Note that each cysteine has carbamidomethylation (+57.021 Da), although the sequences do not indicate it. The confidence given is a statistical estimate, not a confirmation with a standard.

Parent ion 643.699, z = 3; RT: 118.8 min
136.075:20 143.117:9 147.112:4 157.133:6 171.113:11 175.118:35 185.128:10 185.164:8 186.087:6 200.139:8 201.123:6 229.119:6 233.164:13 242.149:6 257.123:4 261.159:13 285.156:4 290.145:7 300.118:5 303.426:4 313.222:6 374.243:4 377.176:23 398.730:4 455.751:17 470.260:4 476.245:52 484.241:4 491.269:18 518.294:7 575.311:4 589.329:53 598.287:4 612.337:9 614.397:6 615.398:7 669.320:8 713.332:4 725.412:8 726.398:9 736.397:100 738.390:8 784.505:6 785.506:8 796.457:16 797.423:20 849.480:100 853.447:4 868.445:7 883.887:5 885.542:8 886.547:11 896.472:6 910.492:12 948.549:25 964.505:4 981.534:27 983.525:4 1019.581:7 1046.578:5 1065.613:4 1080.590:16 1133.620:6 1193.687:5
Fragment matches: y1 +R at 175.12 | y2 +D at 290.15 | y3 +S at 377.18 | y4 +V at 476.25 | y5 +L at 589.33 | y6 +F at 736.40 | y7 +L at 849.48 | y8 +V at 948.55 | y9 +A at 1019.58 | y10 +N at 1133.62 | b2 +IA at 185.13 | b3 +K at 313.22 | b6 +PSD at 612.34 | b7 +I at 725.41 | b8 +A at 796.46 | b8^2 at 398.73 | b9 +N at 910.49 | b9^2 at 455.75 | b10 +A at 981.53 | b10^2 at 491.27 | b11 +V at 1080.59 | b12 +L at 1193.69 | b10-17 at 964.51 | a2 at 157.13 | int AN at 186.09 | int AK at 200.14 | int DI-28 at 201.12 | int DI at 229.12 | int LF-28 at 233.16 | int ANA at 257.12 | int LF at 261.16 | int NAV at 285.16 | int PSD at 300.12 | int LFL at 374.24 | int PSDIA at 484.24
Likeliest peptide: IAKPSDIANAVLFLVSDR, 99%
Mods: none
Bond coverage: 14 of 17
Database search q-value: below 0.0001
Protein: 2,3-dihydro-2,3-dihydroxybenzoate dehydrogenase (BATR1942_13820, A0ABN3ZC78)
Location: 225-242
Organism: Bacillus atrophaeus
Order taken from the database: I1-A2, P4-D6
Likely interfering peptide: VAAVEAEGDAQTGINIVLR/3 at m/z 642.68, with b2 at 171.11 | b3 at 242.15 | b5 at 470.26 | y5 at 614.40 | y7 at 784.51 | y8 at 885.54

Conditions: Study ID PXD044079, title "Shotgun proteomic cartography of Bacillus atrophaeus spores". Source species: Bacillus atrophaeus ATCC 9372. Recorded for this sample: strain: ATCC 9372; material: spores; extract: SDS-PAGE single band, trypsin digest. The peptides result from digestion with trypsin. Run on Q Exactive HF.